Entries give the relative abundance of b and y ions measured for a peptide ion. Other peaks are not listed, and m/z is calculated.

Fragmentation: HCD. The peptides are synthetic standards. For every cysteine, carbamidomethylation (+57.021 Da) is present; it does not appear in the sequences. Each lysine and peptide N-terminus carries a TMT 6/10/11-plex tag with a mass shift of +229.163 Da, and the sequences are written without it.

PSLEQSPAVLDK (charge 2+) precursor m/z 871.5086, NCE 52
    327.223=4% (b1)
    376.276=60% (y1)
    414.255=100% (b2)
    491.303=12% (y2)
    527.339=35% (b3)
    604.387=8% (y3)
    656.382=51% (b4)
    703.455=4% (y4)
    784.440=19% (b5)
    871.472=8% (b6)

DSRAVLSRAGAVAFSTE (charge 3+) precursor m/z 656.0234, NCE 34
    148.060=77% (y1)
    249.108=79% (y2)
    294.669=17% (b3 2+)
    330.187=3% (b4 2+)
    336.140=7% (y3)
    345.197=100% (b1)
    379.722=3% (b5 2+)
    432.229=3% (b2)
    436.264=4% (b6 2+)
    483.209=2% (y4)
    557.830=7% (b8 2+)
    588.330=2% (b3)
    621.859=5% (b10 2+)
    657.378=13% (b11 2+)
    706.912=22% (b12 2+)
    742.431=48% (b13 2+)
    811.436=38% (y16 2+)
    815.965=22% (b14 2+)
    859.481=18% (b15 2+)

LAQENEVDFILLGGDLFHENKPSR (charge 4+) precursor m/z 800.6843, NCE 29
    175.119=1% (y1)
    343.254=3% (b1)
    359.204=3% (y3)
    414.291=5% (b2)
    529.281=2% (y12 3+)
    542.350=11% (b3)
    548.807=5% (y7 2+)
    566.976=3% (y13 3+)
    604.670=3% (y14 3+)
    622.341=4% (y8 2+)
    671.393=13% (b4)
    678.883=13% (y9 2+)
    736.396=3% (y10 2+)
    764.907=19% (y11 2+)
    785.435=11% (b5)
    793.418=100% (y12 2+)
    830.505=3% (y5)
    849.960=65% (y13 2+)
    906.502=62% (y14 2+)
    914.478=26% (b6)
    959.547=2% (y6)
    963.044=16% (y15 2+)
    1013.547=8% (b7)
    1036.578=8% (y16 2+)
    1094.092=16% (y17 2+)
    1096.606=3% (y7)
    1128.573=40% (b8)
    1143.626=3% (y18 2+)
    1243.674=1% (y8)
    1275.642=22% (b9)
    1388.726=6% (b10)
    1501.810=1% (b11)
    1585.828=1% (y12)

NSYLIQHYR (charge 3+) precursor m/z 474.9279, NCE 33
    175.119=19% (y1)
    238.124=11% (y3 2+)
    302.154=4% (y4 2+)
    338.182=19% (y2)
    344.213=6% (b1)
    358.696=10% (y5 2+)
    415.238=3% (y6 2+)
    431.245=56% (b2)
    475.241=69% (y3)
    543.301=1% (b7 2+)
    594.308=100% (b3)
    603.300=87% (y4)
    707.393=96% (b4)
    716.384=47% (y5)
    820.477=17% (b5)
    829.468=11% (y6)
    948.535=4% (b6)

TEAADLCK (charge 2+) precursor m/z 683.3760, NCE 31
    331.218=23% (b1)
    376.276=23% (y1)
    460.260=48% (b2)
    531.298=21% (b3)
    536.306=22% (y2)
    602.335=11% (b4)
    649.390=99% (y3)
    717.362=100% (b5)
    764.417=24% (y4)
    830.446=20% (b6)
    835.455=31% (y5)
    906.492=43% (y6)
    990.476=10% (b7)
    1035.534=25% (y7)

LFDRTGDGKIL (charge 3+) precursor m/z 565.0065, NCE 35
    132.102=3% (y1)
    245.186=4% (y2)
    343.254=12% (b1)
    381.229=12% (b4 2+)
    431.753=2% (b5 2+)
    460.264=2% (b6 2+)
    490.323=7% (b2)
    517.777=100% (b7 2+)
    544.835=35% (y8 2+)
    602.348=1% (y9 2+)
    602.444=3% (y3)
    605.350=28% (b3)
    659.465=49% (y4)
    675.883=11% (y10 2+)
    761.451=6% (b4)
    774.492=4% (y5)
    831.514=6% (y6)
    932.561=6% (y7)
    1034.547=2% (b7)

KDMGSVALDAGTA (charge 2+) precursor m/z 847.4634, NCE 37
    191.103=8% (y2)
    248.124=1% (y3)
    538.812=64% (b6 2+)
    574.331=90% (b7 2+)
    587.428=8% (b1)
    630.873=16% (b8 2+)
    688.386=100% (b9 2+)
    702.455=13% (b2)
    723.905=8% (b10 2+)
    752.416=5% (b11 2+)
    833.496=2% (b3)
    890.517=4% (b4)
    977.549=12% (b5)
    1076.617=7% (b6)
    1147.655=10% (b7)
    1260.739=2% (b8)
    1375.766=5% (b9)

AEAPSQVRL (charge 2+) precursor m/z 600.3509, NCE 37
    132.102=2% (y1)
    288.203=9% (y2)
    301.207=39% (b1)
    387.271=6% (y3)
    430.250=70% (b2)
    501.287=100% (b3)
    515.330=3% (y4)
    534.804=46% (b8 2+)
    598.340=5% (b4)
    602.362=3% (y5)
    685.372=27% (b5)
    699.415=30% (y6)
    770.452=45% (y7)
    813.430=48% (b6)
    899.495=22% (y8)
    912.499=15% (b7)

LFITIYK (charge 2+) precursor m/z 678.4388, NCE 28
    343.254=100% (b1)
    376.276=33% (y1)
    490.323=68% (b2)
    539.339=67% (y2)
    603.407=77% (b3)
    652.423=32% (y3)
    704.454=42% (b4)
    753.471=95% (y4)
    817.539=31% (b5)
    866.555=42% (y5)
    980.602=13% (b6)
    1013.623=60% (y6)

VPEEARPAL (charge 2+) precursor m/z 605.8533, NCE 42
    132.102=2% (y1)
    203.139=5% (y2)
    300.192=32% (y3)
    329.239=100% (b1)
    426.291=1% (b2)
    441.738=2% (y8 2+)
    456.261=15% (b6 2+)
    504.787=1% (b7 2+)
    527.330=31% (y5)
    540.306=1% (b8 2+)
    555.334=12% (b3)
    656.373=13% (y6)
    684.377=16% (b4)
    755.414=5% (b5)
    785.415=4% (y7)
    882.468=45% (y8)

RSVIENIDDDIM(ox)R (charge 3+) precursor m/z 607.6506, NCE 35
    175.119=22% (y1)
    193.639=4% (b1 2+)
    237.155=8% (b2 2+)
    286.690=7% (b3 2+)
    343.232=8% (b4 2+)
    407.753=48% (b5 2+)
    435.238=19% (y3)
    464.774=50% (b6 2+)
    521.316=16% (b7 2+)
    550.265=6% (y4)
    572.372=4% (b3)
    578.830=46% (b8 2+)
    636.343=42% (b9 2+)
    665.292=9% (y5)
    693.857=100% (b10 2+)
    750.399=15% (b11 2+)
    780.319=16% (y6)
    814.498=7% (b5)
    823.917=3% (b12 2+)
    893.403=3% (y7)
    928.541=14% (b6)
    1007.446=5% (y8)

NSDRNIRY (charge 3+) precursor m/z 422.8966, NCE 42
    182.081=51% (y1)
    338.182=34% (y2)
    344.213=79% (b1)
    351.690=60% (b4 2+)
    361.209=29% (y5 2+)
    408.712=69% (b5 2+)
    431.245=47% (b2)
    451.266=56% (y3)
    465.254=26% (b6 2+)
    546.272=100% (b3)
    565.309=37% (y4)